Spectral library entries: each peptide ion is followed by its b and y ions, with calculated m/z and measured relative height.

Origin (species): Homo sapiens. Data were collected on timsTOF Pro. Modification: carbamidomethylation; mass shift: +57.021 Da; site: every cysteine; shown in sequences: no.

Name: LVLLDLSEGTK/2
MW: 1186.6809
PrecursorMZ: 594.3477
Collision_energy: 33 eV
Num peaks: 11
305.182 49 y3
326.244 20 b3
434.225 22 y4
439.328 16 b4
521.257 48 y5
634.341 28 y6
749.368 100 y7
862.452 27 y8
940.535 20 b9
975.536 44 y9
1074.604 19 y10

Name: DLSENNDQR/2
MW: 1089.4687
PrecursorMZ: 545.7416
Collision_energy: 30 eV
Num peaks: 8
303.178 51 y2
316.150 45 b3
418.204 37 y3
532.247 51 y4
646.290 46 y5
775.333 10 y6
862.365 100 y7
916.364 41 b8

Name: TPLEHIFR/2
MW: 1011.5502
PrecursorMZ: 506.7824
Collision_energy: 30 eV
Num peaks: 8
312.192 58 b3
322.187 100 y2
435.271 63 y3
441.234 70 b4
572.330 41 y4
578.293 75 b5
701.373 85 y5
814.457 73 y6

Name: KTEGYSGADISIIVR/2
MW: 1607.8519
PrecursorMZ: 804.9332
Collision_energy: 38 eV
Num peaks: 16
387.271 100 y3
500.355 79 y4
587.388 44 y5
666.309 28 b6
700.472 79 y6
794.368 38 b8
815.499 63 y7
886.536 42 y8
909.395 41 b9
943.557 89 y9
1022.479 72 b10
1030.589 49 y10
1193.652 66 y11
1250.674 37 y12
1379.717 83 y13
1434.747 53 b14